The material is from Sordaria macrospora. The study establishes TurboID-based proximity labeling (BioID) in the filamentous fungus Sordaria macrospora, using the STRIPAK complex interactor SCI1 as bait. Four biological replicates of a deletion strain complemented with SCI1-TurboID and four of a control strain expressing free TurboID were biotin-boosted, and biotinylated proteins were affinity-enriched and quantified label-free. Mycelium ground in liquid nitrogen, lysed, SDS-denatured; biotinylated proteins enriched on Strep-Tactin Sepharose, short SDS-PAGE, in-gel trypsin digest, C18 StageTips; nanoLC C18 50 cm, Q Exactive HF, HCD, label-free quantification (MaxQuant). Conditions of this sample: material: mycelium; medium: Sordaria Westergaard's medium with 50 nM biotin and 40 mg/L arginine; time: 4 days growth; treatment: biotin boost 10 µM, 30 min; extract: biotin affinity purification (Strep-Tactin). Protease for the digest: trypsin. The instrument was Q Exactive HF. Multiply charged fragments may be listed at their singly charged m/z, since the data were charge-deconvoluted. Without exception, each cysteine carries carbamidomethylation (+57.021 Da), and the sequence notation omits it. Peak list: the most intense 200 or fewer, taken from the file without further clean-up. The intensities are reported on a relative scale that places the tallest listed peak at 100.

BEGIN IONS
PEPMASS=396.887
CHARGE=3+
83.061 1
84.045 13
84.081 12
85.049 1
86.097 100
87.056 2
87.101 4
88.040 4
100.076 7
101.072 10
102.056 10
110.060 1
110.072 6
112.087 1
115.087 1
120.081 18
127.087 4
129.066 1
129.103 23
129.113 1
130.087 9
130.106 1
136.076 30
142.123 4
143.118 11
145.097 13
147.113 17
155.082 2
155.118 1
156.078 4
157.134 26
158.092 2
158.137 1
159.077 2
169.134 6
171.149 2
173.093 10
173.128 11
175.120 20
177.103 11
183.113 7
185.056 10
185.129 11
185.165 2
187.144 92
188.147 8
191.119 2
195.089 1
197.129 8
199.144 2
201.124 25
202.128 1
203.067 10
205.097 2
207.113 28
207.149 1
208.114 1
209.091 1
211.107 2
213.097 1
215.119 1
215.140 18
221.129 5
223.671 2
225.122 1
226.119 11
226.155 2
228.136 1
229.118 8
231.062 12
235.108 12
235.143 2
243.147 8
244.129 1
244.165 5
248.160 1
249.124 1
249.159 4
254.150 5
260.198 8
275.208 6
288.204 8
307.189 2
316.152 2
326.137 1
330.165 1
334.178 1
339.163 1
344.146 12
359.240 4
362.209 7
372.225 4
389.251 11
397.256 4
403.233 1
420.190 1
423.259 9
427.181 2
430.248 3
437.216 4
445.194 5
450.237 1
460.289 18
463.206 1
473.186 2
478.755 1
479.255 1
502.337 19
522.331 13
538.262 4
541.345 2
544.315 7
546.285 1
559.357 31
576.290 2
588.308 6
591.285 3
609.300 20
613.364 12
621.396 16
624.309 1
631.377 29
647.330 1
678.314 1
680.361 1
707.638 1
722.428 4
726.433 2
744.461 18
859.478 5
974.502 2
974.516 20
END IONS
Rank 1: TLDDIELNKK
Probability: 99%
Modified residues: none | Elemental formula: C51H89N13O19 | Theoretical neutral mass: 1187.6398 Da | Bond coverage: 8 of 9 | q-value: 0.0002 | Protein's organism: Sordaria macrospora | Precursor neutral mass: 1187.639 Da | Residues whose order the peaks leave open: T1-L2
Labelled peaks: imm(E-H2O) 84.045 | imm(K-NH3) 84.081 | imm(E-H2O) isotope 85.049 | imm(L/I) 86.097 | imm(N) 87.056 | imm(L/I) isotope 87.101 | imm(D) 88.040 | imm(E) 102.056 | y1-H2O 129.103 | y1-NH3 130.087 | y1-H2O isotope 130.106 | y1 147.113 | a2 187.144 | a2 isotope 188.147 | b2-H2O 197.129 | b2 215.140 | y2 275.208 | y5-H2O++ 307.189 | b3 330.165 | int(LDD) 344.146 | y3-NH3 372.225 | y3 389.251 | b4-H2O 427.181 | y7++ 430.248 | b4 445.194 | int(DDIE) 473.186 | y8-H2O++ 478.755 | y8-H2O++ isotope 479.255 | y4 502.337 | y5-H2O 613.364 | y5 631.377 | y6 744.461 | y8 974.516